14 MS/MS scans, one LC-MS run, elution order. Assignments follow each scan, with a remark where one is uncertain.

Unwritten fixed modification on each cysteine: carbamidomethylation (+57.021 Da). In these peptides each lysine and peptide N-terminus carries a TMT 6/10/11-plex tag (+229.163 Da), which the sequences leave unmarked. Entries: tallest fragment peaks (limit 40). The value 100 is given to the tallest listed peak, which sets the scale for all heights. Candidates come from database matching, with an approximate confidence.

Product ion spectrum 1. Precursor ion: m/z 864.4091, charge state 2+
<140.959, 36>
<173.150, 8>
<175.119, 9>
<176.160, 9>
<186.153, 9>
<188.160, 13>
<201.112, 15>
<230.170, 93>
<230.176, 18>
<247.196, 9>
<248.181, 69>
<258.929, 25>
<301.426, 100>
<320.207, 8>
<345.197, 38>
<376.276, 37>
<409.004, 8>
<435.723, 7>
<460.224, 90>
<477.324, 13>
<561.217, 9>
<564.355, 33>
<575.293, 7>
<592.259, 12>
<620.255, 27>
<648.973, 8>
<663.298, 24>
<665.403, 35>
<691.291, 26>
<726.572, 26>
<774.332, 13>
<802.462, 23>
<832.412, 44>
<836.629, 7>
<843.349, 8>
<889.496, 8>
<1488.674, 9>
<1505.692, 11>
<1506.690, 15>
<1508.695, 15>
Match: DDCAM(+15.99)SHTSTK at M+1, 99%
From protein: Disks large-associated protein 2 (Dlgap2, Q8BJ42) | Measured neutral mass: 1726.804 Da (M+1 peak)
Assigned peaks: {"cleaved tag": 230.170, "b1": 345.197, "y1": 376.276, "b2": 460.224, "y2": 477.324, "y3": 564.355, "a3": 592.259, "b3": 620.255, "a4": 663.298, "y4": 665.403, "b4": 691.291, "b5-CH4SO": 774.332, "y5": 802.462, "y6": 889.496}

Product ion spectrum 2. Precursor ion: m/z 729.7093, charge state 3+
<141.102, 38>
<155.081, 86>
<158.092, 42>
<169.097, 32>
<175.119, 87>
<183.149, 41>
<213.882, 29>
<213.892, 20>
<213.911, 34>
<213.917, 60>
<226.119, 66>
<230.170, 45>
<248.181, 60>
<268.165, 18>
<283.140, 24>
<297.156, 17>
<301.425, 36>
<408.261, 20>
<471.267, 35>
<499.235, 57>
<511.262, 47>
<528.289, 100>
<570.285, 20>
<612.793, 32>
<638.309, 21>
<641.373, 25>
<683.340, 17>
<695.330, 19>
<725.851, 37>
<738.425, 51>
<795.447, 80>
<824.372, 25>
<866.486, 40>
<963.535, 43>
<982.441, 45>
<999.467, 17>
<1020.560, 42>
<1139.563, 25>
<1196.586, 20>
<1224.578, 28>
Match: N(-17.03)GDRGETGPAGPAGPIGPAGAR, 70%
Measured neutral mass: 2186.106 Da
Assigned peaks: {"int(PA-CO)": 141.102, "int(GP)": 155.081, "y1-NH3": 158.092, "int(PA)": 169.097, "y1": 175.119, "int(GPA)": 226.119, "cleaved tag": 230.170, "int(GPI)": 268.165, "int(GPAG)": 283.140, "int(AGPA)": 297.156, "y5": 471.267, "b3": 499.235, "y6-NH3": 511.262, "y6": 528.289, "b11++": 612.793, "b4-NH3": 638.309, "y7": 641.373, "b5-NH3": 695.330, "y8": 738.425, "y9": 795.447, "b6-NH3": 824.372, "y10": 866.486, "y11": 963.535, "b8-NH3": 982.441, "b8": 999.467, "y12": 1020.560, "a11": 1196.586, "b11": 1224.578}

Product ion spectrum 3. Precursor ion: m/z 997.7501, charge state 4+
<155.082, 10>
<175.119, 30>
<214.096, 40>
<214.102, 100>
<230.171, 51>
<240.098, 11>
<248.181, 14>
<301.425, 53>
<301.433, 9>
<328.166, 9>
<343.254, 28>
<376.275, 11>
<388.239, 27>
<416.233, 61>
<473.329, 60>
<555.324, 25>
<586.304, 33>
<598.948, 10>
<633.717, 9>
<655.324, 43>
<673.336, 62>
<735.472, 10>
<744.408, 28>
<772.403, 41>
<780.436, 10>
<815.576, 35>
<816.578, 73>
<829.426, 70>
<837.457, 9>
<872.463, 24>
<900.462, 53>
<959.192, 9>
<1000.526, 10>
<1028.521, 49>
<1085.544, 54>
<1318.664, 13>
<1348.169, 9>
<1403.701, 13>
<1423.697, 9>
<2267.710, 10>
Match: GEP(+15.99)GSVGAQGPP(+15.99)GPSGEEGKRGSP(+15.99)GEAGSAGPAGPP(+15.99)GLR, 35%
Measured neutral mass: 3986.971 Da
Assigned peaks: {"int(GP)": 155.082, "y1": 175.119, "cleaved tag": 230.171, "a2": 388.239, "b2": 416.233, "y5": 555.324, "b4": 586.304, "y15++": 655.324, "b5": 673.336, "a6": 744.408, "b6": 772.403, "y8": 780.436, "b7": 829.426, "y9": 837.457, "a8": 872.463, "b8": 900.462, "a9": 1000.526, "b9": 1028.521, "b10": 1085.544, "y26++": 1318.664, "y28++": 1403.701}

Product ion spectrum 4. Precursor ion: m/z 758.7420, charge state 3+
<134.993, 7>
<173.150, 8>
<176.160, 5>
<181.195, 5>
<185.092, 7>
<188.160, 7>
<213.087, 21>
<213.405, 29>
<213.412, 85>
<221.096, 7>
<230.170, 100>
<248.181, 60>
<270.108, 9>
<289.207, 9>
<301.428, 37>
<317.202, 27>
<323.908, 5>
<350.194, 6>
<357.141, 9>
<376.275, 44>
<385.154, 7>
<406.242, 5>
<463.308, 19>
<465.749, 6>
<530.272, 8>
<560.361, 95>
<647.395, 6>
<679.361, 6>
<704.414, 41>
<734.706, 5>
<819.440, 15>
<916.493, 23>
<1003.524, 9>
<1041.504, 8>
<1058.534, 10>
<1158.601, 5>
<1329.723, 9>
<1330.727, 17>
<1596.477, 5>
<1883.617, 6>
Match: SPERTEEVLSPDGSPSK at M+1, 99%
From protein: Gamma-adducin (Add3, Q9QYB5) | Measured neutral mass: 2273.204 Da (M+1 peak)
Assigned peaks: {"cleaved tag": 230.170, "int(PDG)": 270.108, "a1": 289.207, "b1": 317.202, "int(SPDG)": 357.141, "y1": 376.275, "y2": 463.308, "y3": 560.361, "y4": 647.395, "b10++": 679.361, "y5": 704.414, "y6": 819.440, "y7": 916.493, "y8": 1003.524, "b7-NH3": 1041.504, "b7": 1058.534}

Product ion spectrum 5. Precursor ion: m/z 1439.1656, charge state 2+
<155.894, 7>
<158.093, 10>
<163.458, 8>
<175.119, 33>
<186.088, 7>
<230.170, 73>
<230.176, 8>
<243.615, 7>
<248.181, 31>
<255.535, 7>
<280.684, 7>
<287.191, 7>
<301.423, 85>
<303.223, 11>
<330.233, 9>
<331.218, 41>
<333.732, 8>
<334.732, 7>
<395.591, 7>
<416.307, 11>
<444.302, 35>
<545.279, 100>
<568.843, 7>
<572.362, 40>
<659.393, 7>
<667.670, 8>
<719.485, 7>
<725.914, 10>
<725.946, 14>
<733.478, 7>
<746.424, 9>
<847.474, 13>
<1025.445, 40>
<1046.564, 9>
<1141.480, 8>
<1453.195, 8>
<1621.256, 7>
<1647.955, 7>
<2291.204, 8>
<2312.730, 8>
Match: TIQSSTAQSSTESAQDAYMDGQGQR at M+1, 90%
From protein: DLG associated protein 1 (Dlgap1, A0A3B2WD59) | Measured neutral mass: 2876.317 Da (M+1 peak)
Assigned peaks: {"y1-NH3": 158.093, "y1": 175.119, "int(GQ)": 186.088, "cleaved tag": 230.170, "a1": 303.223, "b1": 331.218, "a2": 416.307, "b2": 444.302, "y5": 545.279, "b3": 572.362, "b4": 659.393, "b5": 746.424, "b6": 847.474, "y9": 1025.445, "b8": 1046.564}

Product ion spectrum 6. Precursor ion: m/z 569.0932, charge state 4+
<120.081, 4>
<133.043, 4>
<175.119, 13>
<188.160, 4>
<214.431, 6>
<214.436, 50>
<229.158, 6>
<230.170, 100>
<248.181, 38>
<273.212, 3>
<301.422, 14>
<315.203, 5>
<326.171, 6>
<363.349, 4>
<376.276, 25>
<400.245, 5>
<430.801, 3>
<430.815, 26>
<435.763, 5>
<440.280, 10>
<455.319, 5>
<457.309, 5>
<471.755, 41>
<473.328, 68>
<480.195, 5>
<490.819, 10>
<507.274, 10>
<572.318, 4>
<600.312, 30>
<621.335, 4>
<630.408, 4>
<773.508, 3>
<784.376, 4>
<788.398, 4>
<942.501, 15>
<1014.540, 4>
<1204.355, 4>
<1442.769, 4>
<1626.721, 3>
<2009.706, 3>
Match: ARCPLDALNTTKPK at M+1, 90%
From protein: 5'-AMP-activated protein kinase catalytic subunit alpha-2 (Prkaa2, Q8BRK8) | Measured neutral mass: 2272.344 Da (M+1 peak)
Assigned peaks: {"imm C(cam)": 133.043, "b2++": 229.158, "cleaved tag": 230.170, "a1": 273.212, "int(PLD)": 326.171, "y1": 376.276, "b2-NH3": 440.280, "y2-H2O": 455.319, "b2": 457.309, "b6++": 471.755, "y2": 473.328, "b7++": 507.274, "b3-NH3": 600.312, "y7++": 630.408, "b6": 942.501, "b11": 1442.769}

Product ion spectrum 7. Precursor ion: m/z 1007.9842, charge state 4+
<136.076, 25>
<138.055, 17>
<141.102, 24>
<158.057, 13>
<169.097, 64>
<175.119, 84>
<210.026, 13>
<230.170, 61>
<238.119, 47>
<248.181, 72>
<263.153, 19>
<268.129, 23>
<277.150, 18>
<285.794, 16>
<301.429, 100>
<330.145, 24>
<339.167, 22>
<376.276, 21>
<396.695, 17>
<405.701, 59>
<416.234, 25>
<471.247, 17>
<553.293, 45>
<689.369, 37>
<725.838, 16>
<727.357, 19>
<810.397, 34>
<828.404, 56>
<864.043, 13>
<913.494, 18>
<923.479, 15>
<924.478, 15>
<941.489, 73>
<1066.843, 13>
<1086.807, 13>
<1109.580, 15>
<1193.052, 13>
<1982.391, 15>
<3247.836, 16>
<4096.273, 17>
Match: GEHSSTLPASTPSYTSGTSPTSLSSLEEDSDSSPSRR at M+2, 60%
Measured neutral mass: 4027.908 Da (M+2 peak)
Assigned peaks: {"imm Y": 136.076, "int(PA-CO)": 141.102, "int(PA)": 169.097, "y1": 175.119, "cleaved tag": 230.170, "b3++": 277.150, "b6-H2O++": 405.701, "b2": 416.234, "b7++": 471.247, "b3": 553.293, "y6": 689.369, "b5": 727.357, "b6-H2O": 810.397, "b6": 828.404, "a7": 913.494, "b7-H2O": 923.479, "b7-H2O iso1": 924.478, "b7": 941.489, "b9": 1109.580}

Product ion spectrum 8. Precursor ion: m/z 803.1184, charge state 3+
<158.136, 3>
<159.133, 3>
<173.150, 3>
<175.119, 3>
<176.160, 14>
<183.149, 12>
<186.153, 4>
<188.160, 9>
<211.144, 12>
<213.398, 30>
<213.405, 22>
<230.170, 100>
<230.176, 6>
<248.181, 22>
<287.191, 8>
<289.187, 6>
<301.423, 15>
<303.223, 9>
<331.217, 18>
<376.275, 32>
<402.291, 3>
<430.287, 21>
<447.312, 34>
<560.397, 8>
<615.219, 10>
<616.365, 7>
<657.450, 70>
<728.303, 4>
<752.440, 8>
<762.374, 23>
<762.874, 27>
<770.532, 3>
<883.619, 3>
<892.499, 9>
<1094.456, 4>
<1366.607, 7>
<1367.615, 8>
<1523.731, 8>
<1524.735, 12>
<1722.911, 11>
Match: TVWHRPQNCDIIPLAK at M+1, 65%; TVWHRPQN(+0.98)CDIIPLAK, 15%; TVWHRPQ(+0.98)NCDIIPLAK, 5%
From protein: Rho GTPase-activating protein 39 (Arhgap39, P59281) | Measured neutral mass: 2406.333 Da (M+1 peak)
Assigned peaks for the first candidate: {"int(IP-CO)": 183.149, "int(IP)": 211.144, "cleaved tag": 230.170, "a1": 303.223, "b1": 331.217, "y1": 376.275, "a2": 402.291, "b2": 430.287, "y2": 447.312, "y3": 560.397, "int(PQNCD)": 615.219, "b3": 616.365, "y4": 657.450, "int(PQNCDI)": 728.303, "b10++": 762.374, "b10++ iso1": 762.874, "y5": 770.532, "y6": 883.619, "b5-NH3": 892.499, "b10": 1523.731, "b10 iso1": 1524.735}

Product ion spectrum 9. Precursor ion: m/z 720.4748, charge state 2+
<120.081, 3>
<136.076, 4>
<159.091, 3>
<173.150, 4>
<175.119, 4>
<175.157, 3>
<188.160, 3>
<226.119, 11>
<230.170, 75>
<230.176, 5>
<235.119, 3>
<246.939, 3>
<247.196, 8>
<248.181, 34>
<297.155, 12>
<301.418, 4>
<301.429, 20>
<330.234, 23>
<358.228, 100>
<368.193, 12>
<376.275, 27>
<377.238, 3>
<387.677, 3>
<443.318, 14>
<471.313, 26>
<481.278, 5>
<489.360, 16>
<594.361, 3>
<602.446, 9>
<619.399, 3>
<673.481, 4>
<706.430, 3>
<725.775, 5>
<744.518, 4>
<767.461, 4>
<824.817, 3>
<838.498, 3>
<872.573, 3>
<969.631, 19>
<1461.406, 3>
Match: QIPQAALLK, 99%
Precursor error: +5.1 ppm | From protein: Vacuolar protein sorting-associated protein 52 homolog (Vps52, Q8C754) | Measured neutral mass: 1438.935 Da
Assigned peaks: {"int(PQ)": 226.119, "cleaved tag": 230.170, "int(PQA)": 297.155, "a1": 330.234, "b1": 358.228, "int(PQAA)": 368.193, "y1": 376.275, "a2": 443.318, "b2": 471.313, "int(PQAAL)": 481.278, "y2": 489.360, "int(PQAALL)": 594.361, "y3": 602.446, "y4": 673.481, "y5": 744.518, "b5": 767.461, "b6": 838.498, "y6": 872.573, "y7": 969.631}

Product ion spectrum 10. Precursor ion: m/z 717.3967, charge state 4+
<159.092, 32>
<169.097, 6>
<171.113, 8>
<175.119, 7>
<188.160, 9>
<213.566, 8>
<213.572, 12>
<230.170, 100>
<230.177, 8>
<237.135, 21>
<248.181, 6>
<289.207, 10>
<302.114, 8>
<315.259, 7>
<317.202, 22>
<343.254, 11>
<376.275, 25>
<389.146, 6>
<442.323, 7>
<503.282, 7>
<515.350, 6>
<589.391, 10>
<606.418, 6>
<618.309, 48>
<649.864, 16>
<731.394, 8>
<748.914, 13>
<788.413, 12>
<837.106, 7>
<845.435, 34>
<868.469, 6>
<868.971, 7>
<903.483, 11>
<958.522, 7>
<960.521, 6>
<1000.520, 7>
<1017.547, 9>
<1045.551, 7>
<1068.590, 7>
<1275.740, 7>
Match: SWDLGGISAPRPTPALGPGCNRK at M+1, 99%
From protein: PH and SEC7 domain-containing protein 1 (Psd, Q5DTT2) | Measured neutral mass: 2865.558 Da (M+1 peak)
Assigned peaks: {"imm W": 159.092, "int(AP)": 169.097, "int(LG)": 171.113, "cleaved tag": 230.170, "a1": 289.207, "int(WD)": 302.114, "b1": 317.202, "y1": 376.275, "b2": 503.282, "y2-NH3": 515.350, "b3": 618.309, "y10++": 649.864, "b4": 731.394, "y12++": 748.914, "b5": 788.413, "b6": 845.435, "b15++": 868.469, "b15++ iso1": 868.971, "b7": 958.522, "y6": 960.521, "y7-NH3": 1000.520, "y7": 1017.547, "b8": 1045.551}

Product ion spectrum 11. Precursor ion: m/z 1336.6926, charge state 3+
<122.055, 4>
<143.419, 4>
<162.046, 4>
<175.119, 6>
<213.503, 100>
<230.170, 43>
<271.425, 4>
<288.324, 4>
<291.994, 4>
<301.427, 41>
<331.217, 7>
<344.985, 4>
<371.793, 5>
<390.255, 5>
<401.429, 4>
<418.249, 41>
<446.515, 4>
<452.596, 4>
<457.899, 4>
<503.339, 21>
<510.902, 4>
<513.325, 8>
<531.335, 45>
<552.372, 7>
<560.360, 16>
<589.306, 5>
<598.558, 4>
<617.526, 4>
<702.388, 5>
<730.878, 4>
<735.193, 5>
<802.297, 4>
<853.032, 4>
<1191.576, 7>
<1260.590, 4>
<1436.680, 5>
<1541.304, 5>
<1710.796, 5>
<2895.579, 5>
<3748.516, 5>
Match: TSLPPKP(+15.99)GTMAAASSGPASLSSVASSPMSSSLGTAGQR at M+2, 40%; TSLPPKPGTM(+15.99)AAASSGPASLSSVASSPMSSSLGTAGQR at M+2, 10%
Measured neutral mass: 4007.056 Da (M+2 peak)
Assigned peaks for the first candidate: {"y1": 175.119, "cleaved tag": 230.170, "b1": 331.217, "a2": 390.255, "b2": 418.249, "a3": 503.339, "b3-H2O": 513.325, "b3": 531.335, "int(PPK)": 552.372, "y6": 589.306, "y7": 702.388, "y12": 1191.576, "y13-H2O": 1260.590, "y15": 1436.680}

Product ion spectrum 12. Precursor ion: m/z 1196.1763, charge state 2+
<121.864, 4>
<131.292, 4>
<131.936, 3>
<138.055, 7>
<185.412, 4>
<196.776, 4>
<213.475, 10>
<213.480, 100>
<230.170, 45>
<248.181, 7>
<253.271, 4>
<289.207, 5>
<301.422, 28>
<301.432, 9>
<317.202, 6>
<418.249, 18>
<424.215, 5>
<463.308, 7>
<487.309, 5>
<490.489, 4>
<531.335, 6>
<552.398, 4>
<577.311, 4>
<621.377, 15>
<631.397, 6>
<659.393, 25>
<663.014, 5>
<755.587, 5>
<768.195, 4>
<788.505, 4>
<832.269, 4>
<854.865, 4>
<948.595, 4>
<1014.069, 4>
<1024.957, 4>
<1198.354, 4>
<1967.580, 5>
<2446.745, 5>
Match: STLQPM(+15.99)PNGATVTLLGTSK at M+1, 70%; STLQPMP(+15.99)NGATVTLLGTSK at M+1, 10%; STLQP(+15.99)MPNGATVTLLGTSK at M+1, 10%
From protein: Serine-rich coiled-coil domain-containing protein 2 (Ccser2, Q3UHI0) | Measured neutral mass: 2390.338 Da (M+1 peak)
Assigned peaks for the first candidate: {"cleaved tag": 230.170, "a1": 289.207, "b1": 317.202, "b2": 418.249, "y2": 463.308, "b3": 531.335, "y4": 621.377, "a4": 631.397, "b4": 659.393, "y7": 948.595}

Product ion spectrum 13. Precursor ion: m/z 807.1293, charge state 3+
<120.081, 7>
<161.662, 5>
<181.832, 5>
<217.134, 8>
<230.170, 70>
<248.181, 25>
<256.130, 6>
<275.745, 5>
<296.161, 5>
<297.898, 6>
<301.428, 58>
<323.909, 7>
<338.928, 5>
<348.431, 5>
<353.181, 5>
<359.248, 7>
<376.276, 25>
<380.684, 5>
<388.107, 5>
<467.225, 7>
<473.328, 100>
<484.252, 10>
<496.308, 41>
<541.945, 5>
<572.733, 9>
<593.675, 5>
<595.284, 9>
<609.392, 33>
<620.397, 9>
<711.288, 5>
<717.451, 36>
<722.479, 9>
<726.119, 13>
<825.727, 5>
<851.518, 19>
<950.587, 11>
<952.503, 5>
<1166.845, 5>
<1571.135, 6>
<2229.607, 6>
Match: LH(+15.99)IIEVGTPPTGNQPFPK, 55%
Measured neutral mass: 2418.366 Da
Assigned peaks: {"imm F": 120.081, "cleaved tag": 230.170, "int(GTP)": 256.130, "int(TPP)": 296.161, "int(GTPP)": 353.181, "y1-NH3": 359.248, "y1": 376.276, "int(PPTGN)": 467.225, "y2": 473.328, "b2": 496.308, "int(PPTGNQ)": 595.284, "b3": 609.392, "y3": 620.397, "y4": 717.451, "b4": 722.479, "b5": 851.518, "b6": 950.587}

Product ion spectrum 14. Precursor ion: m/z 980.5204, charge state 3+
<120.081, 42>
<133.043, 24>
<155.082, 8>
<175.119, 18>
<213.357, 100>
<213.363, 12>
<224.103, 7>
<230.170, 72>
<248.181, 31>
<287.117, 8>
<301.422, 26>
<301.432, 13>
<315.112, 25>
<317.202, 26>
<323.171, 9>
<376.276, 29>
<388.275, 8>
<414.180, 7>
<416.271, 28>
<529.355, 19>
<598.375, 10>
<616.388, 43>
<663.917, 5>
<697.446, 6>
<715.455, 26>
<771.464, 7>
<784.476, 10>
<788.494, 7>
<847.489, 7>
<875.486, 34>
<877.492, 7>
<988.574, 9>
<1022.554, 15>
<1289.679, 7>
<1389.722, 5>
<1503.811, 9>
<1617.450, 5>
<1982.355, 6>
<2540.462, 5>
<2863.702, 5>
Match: SVLSVCFPGCVLTNGEAEQQRK at M+2, 90%; SVLSVCFPGCVLTN(+0.98)GEAEQQRK at M+1, 10%
From protein: Guanine nucleotide-binding protein subunit alpha-13 (Gna13, P27601) | Measured neutral mass: 2938.539 Da (M+2 peak)
Assigned peaks for the first candidate: {"imm F": 120.081, "imm C(cam)": 133.043, "int(PG)": 155.082, "cleaved tag": 230.170, "int(PGC)": 315.112, "b1": 317.202, "y1": 376.276, "a2": 388.275, "int(PGCV)": 414.180, "b2": 416.271, "b3": 529.355, "b4-H2O": 598.375, "b4": 616.388, "b5-H2O": 697.446, "b5": 715.455, "y4-NH3": 771.464, "y4": 788.494, "a6": 847.489, "b6": 875.486, "y6": 988.574, "b7": 1022.554, "y10": 1389.722}

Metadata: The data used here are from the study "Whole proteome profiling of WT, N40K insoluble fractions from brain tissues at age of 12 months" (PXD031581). Species of origin: Mus musculus. Digest: trypsin. Run on Q Exactive HF, fragmented with HCD.